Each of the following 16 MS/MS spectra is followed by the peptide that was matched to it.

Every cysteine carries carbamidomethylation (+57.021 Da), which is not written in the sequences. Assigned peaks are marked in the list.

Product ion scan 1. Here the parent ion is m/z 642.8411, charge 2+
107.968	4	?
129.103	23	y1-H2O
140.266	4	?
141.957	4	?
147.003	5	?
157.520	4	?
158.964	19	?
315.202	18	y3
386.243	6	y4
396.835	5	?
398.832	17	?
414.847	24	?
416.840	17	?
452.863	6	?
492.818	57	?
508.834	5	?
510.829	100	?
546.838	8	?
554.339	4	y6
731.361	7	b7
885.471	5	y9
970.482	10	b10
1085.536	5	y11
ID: KAAETETPAAPAK (confidence 90%)
Calculated monoisotopic mass: 1283.6721 Da; Precursor error: -3.5 ppm; Matched intensity: 22%; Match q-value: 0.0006; Residues whose order the peaks leave open: K1-A2, A3-E4, T5-T7, P8-A9, P11-K13

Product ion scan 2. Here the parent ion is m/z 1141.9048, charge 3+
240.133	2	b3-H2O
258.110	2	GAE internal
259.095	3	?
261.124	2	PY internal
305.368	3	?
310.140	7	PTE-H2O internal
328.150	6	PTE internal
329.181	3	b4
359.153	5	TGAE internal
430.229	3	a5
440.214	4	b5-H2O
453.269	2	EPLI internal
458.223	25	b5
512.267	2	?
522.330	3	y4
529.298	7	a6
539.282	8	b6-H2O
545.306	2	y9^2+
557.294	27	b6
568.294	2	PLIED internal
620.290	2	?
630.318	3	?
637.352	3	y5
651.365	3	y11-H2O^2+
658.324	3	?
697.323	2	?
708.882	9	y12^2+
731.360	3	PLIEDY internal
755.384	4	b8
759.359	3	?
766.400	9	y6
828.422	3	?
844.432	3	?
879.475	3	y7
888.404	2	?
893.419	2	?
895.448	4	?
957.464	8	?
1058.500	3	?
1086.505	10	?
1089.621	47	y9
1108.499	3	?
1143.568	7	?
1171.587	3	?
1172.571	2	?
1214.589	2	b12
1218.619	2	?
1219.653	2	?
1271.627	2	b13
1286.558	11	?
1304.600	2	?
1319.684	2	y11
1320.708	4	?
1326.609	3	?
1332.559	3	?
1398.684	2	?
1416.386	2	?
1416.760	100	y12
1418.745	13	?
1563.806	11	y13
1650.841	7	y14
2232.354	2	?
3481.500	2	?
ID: VTGAEVPTPYAQGLEEMSFPTEPLIEDYIVK (confidence 99%)
Calculated monoisotopic mass: 3422.6843 Da; Precursor error: +2.4 ppm; Matched intensity: 73%; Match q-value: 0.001; Residues whose order the peaks leave open: V1-A4, P7-T8, P9-Q12, L14-M17, T21-E22, P23-L24, Y28-K31

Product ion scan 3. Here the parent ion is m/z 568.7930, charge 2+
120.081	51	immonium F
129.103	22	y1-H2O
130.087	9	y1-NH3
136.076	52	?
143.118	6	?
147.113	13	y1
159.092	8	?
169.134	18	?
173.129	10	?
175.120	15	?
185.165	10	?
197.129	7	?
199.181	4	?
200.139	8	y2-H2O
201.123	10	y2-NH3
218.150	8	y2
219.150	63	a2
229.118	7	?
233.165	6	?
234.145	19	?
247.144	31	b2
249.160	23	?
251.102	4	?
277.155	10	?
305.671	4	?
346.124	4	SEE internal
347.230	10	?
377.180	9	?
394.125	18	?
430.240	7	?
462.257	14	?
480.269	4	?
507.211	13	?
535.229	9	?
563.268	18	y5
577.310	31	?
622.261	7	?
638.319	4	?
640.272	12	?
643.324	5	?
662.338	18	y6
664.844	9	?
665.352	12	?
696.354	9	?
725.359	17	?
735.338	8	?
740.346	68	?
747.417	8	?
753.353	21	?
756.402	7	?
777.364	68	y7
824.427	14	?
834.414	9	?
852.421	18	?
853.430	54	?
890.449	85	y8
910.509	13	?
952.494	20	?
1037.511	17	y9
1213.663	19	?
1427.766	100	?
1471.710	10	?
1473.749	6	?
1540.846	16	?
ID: VFIDVSEEAK (confidence 99%)
Calculated monoisotopic mass: 1135.5761 Da; Precursor error: -4.1 ppm; Matched intensity: 35%; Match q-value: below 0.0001; Residues whose order the peaks leave open: S6-E8

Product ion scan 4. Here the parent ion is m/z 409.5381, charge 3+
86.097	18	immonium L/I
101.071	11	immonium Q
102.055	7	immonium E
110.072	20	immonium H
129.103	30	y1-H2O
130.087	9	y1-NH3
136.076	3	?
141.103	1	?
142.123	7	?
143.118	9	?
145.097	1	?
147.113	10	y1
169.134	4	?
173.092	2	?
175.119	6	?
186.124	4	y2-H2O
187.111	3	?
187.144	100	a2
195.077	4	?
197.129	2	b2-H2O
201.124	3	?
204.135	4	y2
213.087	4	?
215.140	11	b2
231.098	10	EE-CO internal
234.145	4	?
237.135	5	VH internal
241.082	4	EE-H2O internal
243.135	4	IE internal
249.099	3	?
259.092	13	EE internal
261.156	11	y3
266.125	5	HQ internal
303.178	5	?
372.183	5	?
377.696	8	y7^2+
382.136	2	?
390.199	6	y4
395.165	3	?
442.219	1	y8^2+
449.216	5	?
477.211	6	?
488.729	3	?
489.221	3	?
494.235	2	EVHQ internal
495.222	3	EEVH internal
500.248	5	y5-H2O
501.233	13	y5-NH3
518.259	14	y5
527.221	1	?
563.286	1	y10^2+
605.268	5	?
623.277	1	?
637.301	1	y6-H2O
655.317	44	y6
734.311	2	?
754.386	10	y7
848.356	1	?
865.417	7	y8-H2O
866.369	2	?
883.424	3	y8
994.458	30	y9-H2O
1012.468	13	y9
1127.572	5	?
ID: TIEEVHQEGGK (confidence 99%)
Calculated monoisotopic mass: 1225.5939 Da; Precursor error: -1.1 ppm; Matched intensity: 81%; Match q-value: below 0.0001; Residues whose order the peaks leave open: none

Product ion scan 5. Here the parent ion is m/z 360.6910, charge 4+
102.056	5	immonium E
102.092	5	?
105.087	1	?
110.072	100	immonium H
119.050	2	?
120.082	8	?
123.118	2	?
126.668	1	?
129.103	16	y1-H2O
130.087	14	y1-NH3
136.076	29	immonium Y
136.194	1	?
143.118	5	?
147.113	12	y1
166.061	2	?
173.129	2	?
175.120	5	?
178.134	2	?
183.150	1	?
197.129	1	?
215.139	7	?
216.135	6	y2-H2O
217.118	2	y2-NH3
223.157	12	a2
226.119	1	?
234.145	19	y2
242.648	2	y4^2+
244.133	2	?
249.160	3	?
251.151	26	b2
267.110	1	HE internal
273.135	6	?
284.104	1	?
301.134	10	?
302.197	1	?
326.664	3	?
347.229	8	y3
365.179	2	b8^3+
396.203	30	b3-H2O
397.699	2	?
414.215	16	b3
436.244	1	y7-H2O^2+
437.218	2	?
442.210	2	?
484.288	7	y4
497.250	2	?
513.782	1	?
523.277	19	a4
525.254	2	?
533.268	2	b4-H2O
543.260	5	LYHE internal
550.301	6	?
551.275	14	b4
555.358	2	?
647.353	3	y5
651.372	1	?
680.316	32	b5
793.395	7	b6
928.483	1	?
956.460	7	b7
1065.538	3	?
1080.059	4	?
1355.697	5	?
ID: HLYHELYHLSK (confidence 99%)
Calculated monoisotopic mass: 1438.7357 Da; Precursor error: -0.6 ppm; Matched intensity: 79%; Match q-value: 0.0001; Residues whose order the peaks leave open: H1-L2

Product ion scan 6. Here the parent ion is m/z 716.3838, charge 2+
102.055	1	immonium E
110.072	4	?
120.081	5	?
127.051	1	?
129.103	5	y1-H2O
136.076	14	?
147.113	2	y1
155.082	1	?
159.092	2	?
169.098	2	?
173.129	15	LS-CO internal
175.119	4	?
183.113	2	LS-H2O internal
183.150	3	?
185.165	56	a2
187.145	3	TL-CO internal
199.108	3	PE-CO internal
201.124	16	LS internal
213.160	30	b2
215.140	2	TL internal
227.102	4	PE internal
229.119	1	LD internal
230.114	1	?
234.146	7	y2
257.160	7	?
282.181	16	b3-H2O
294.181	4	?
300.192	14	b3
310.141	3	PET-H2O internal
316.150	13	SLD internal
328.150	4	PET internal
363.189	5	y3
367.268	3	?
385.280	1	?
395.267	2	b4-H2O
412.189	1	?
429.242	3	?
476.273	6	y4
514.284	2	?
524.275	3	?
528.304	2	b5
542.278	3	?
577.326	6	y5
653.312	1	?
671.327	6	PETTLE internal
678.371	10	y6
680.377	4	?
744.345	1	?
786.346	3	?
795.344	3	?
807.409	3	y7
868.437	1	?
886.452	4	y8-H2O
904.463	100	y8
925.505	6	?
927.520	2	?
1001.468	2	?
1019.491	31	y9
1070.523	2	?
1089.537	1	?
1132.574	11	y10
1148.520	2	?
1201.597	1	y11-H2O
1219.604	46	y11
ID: VLSLDPETTLESK (confidence 99%)
Calculated monoisotopic mass: 1430.7504 Da; Precursor error: +1.8 ppm; Matched intensity: 82%; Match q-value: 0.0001; Residues whose order the peaks leave open: V1-L2

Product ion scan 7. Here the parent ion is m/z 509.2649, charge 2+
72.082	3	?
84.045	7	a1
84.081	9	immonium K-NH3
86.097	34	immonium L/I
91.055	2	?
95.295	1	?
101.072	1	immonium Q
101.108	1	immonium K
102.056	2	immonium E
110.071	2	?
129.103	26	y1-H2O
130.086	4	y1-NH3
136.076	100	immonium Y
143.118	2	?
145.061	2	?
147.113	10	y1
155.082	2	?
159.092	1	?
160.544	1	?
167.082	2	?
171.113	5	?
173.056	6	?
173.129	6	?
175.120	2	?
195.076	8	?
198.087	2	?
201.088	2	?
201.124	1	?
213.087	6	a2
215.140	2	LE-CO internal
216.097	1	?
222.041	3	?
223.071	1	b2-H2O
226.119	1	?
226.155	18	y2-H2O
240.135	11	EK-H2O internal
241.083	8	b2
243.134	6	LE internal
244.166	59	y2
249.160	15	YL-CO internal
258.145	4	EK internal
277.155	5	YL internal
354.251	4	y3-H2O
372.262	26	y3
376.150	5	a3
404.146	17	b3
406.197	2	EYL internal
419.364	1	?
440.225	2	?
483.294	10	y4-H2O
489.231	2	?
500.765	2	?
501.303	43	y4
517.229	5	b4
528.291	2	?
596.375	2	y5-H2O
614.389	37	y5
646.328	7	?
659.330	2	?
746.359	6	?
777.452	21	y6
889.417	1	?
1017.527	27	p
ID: (pyro)-QEYLEKPK (confidence 99%)
Calculated monoisotopic mass: 1016.5179 Da; Precursor error: -2.6 ppm; Matched intensity: 87%; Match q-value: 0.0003; Residues whose order the peaks leave open: Q1-E2

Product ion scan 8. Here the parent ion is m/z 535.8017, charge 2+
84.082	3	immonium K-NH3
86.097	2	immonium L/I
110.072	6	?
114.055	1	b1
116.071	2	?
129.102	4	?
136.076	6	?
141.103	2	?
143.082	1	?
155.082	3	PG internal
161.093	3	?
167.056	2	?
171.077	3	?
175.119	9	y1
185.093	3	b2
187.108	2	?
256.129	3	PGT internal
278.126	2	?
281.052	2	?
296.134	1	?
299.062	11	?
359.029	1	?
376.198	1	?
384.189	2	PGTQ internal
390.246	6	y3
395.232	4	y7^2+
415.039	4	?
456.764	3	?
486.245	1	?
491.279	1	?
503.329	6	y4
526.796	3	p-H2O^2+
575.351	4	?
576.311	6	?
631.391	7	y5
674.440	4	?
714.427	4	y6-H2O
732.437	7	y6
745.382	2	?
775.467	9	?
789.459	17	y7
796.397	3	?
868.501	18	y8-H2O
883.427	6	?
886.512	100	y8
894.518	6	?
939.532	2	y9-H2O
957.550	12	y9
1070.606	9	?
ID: (ac)-AAPGTQISKR (confidence 99%)
Calculated monoisotopic mass: 1069.5880 Da; Precursor error: +0.8 ppm; Matched intensity: 67%; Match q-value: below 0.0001; Residues whose order the peaks leave open: S8-K9

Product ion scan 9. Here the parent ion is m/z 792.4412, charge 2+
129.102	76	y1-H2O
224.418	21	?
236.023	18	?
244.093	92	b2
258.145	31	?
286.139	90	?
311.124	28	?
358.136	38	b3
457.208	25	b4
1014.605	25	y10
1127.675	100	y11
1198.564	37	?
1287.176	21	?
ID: DQNVLATQAIANVVK (confidence 90%)
Calculated monoisotopic mass: 1582.8679 Da; Precursor error: -0.0 ppm; Matched intensity: 59%; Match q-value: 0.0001; Residues whose order the peaks leave open: D1-Q2, A6-K15

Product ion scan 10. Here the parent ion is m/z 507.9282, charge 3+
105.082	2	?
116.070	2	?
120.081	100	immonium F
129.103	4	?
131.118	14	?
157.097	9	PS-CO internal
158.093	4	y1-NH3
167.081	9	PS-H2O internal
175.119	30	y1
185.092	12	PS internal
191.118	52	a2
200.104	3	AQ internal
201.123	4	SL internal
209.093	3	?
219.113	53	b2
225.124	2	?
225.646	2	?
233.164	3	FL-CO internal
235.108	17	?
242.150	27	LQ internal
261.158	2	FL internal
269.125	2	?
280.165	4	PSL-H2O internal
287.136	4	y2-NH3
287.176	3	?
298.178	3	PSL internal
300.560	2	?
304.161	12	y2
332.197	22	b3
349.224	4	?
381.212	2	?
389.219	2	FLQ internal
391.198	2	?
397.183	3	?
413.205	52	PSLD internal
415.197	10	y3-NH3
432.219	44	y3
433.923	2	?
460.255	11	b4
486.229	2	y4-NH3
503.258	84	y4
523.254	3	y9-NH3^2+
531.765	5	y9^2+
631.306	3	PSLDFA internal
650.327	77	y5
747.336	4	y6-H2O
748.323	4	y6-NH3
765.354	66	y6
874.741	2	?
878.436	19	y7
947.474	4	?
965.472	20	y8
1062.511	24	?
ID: AFLQPSLDFAQER (confidence 99%)
Calculated monoisotopic mass: 1520.7623 Da; Precursor error: +0.3 ppm; Matched intensity: 89%; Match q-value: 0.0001; Residues whose order the peaks leave open: A1-F2

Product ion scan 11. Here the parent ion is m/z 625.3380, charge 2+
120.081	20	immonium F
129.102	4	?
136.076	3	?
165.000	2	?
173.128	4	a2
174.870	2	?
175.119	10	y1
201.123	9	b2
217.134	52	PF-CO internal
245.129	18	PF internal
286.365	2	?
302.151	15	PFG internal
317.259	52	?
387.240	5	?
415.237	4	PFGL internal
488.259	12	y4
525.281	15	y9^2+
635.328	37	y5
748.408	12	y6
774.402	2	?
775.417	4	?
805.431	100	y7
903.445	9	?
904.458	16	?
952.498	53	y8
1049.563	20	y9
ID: LSPFGLFNQAR (confidence 99%)
Calculated monoisotopic mass: 1248.6615 Da; Precursor error: -0.0 ppm; Matched intensity: 79%; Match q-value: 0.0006; Residues whose order the peaks leave open: L1-S2, N8-A10

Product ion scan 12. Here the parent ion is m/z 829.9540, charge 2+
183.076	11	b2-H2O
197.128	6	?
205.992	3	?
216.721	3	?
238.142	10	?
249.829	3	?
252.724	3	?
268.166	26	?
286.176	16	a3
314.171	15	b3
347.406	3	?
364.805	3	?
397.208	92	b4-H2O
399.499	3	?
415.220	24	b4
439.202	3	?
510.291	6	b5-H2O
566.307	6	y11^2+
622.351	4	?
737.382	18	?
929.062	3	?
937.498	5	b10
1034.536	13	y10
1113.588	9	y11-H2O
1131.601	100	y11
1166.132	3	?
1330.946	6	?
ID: (ac)-SAITIPPGGTIVDTFK (confidence 90%)
Calculated monoisotopic mass: 1657.8927 Da; Precursor error: +0.5 ppm; Matched intensity: 75%; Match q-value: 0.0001; Residues whose order the peaks leave open: S1-I3, P7-T10, I11-K16

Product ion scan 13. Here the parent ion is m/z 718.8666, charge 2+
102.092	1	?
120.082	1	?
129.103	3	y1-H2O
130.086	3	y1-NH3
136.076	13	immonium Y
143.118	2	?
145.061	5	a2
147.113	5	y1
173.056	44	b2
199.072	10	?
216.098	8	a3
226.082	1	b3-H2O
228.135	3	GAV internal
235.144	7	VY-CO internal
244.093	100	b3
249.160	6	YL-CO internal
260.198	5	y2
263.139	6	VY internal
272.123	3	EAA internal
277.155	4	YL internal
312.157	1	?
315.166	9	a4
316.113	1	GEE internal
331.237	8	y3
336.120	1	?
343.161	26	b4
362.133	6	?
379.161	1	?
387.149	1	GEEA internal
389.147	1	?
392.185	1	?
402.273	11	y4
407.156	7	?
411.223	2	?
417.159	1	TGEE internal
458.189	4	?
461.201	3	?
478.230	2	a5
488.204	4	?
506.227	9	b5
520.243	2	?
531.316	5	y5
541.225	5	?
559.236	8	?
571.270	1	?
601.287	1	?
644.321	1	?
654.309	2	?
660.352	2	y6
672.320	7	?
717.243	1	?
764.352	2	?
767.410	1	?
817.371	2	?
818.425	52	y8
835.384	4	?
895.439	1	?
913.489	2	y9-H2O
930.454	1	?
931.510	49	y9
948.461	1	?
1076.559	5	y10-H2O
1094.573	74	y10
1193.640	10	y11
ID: DGAVYLTGEEAAIK (confidence 99%)
Calculated monoisotopic mass: 1435.7195 Da; Precursor error: -0.6 ppm; Matched intensity: 85%; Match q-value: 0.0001; Residues whose order the peaks leave open: D1-G2, T7-G8

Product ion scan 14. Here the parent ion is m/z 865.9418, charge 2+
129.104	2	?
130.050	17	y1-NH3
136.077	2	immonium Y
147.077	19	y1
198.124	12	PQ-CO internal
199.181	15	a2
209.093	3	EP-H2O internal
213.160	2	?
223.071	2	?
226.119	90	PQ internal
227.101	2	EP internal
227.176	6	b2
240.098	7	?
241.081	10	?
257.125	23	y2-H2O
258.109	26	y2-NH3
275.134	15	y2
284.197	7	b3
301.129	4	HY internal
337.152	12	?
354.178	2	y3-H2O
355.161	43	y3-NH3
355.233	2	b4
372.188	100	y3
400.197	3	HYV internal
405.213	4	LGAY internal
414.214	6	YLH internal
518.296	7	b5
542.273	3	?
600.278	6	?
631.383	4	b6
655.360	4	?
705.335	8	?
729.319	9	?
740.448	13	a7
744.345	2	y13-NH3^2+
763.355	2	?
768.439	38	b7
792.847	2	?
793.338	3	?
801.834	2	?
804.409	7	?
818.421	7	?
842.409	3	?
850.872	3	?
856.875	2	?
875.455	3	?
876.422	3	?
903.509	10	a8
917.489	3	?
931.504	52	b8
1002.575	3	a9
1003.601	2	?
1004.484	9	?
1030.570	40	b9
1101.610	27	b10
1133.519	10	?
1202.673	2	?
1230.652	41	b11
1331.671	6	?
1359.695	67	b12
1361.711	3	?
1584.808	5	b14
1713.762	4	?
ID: LLGAYLHYVAEEPQQ (confidence 99%)
Calculated monoisotopic mass: 1729.8675 Da; Precursor error: +0.9 ppm; Matched intensity: 83%; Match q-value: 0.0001; Residues whose order the peaks leave open: none

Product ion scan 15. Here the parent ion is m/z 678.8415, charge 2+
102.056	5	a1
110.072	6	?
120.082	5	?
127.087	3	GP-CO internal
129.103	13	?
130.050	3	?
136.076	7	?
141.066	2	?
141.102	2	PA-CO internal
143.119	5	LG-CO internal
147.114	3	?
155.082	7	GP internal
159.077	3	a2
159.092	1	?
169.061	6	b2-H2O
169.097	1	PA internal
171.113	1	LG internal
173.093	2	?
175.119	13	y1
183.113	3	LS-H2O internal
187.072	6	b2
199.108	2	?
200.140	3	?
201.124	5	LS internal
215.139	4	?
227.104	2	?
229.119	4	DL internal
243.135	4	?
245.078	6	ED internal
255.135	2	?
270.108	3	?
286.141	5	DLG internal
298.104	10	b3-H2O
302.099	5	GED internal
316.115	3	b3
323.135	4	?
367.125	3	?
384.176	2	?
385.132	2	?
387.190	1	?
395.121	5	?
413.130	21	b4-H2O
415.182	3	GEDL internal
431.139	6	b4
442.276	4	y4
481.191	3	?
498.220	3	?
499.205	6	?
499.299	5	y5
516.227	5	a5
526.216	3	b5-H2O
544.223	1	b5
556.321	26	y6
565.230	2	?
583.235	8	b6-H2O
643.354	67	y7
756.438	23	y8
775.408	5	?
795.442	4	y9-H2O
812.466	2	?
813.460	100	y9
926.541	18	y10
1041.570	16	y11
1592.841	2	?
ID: EGEDLGLSGGPAVR (confidence 99%)
Calculated monoisotopic mass: 1355.6681 Da; Precursor error: +0.2 ppm; Matched intensity: 80%; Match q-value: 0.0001; Residues whose order the peaks leave open: E1-G2, P11-V13

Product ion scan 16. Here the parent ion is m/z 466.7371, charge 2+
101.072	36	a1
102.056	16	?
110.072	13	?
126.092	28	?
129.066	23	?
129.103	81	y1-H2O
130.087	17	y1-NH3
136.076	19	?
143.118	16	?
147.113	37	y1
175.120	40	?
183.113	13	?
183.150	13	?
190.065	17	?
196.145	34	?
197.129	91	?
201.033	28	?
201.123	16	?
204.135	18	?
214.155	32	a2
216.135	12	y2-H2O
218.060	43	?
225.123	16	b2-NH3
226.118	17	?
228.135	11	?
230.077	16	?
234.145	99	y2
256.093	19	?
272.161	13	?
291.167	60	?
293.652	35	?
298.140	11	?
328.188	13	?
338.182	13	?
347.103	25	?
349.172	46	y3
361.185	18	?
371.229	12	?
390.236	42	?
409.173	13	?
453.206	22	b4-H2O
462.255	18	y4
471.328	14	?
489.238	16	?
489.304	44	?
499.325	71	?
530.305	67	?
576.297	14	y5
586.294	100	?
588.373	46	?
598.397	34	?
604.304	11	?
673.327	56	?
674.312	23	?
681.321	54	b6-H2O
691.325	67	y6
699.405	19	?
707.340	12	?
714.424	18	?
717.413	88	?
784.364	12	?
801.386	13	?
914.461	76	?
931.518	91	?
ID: QIDNIDSK (confidence 99%)
Calculated monoisotopic mass: 931.4611 Da; Precursor error: -1.5 ppm; Matched intensity: 26%; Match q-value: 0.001; Residues whose order the peaks leave open: Q1-I2

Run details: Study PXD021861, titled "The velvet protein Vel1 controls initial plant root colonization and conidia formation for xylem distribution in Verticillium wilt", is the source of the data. Sample: Verticillium dahliae JR2. The study characterises the four velvet proteins of the plant-pathogenic fungus Verticillium dahliae (Vel1, Vel2, Vel3, Vos1) in development, secondary metabolism and tomato infection. For the proteomics part, GFP-tagged velvet proteins were affinity-purified from vegetative mycelium with GFP-Trap beads and compared with free GFP and wild-type controls to find interaction partners. The proteins underwent trypsin digestion. Spectra from Q Exactive HF. Fragment peaks have been charge-reduced to 1+ wherever their charge could be determined.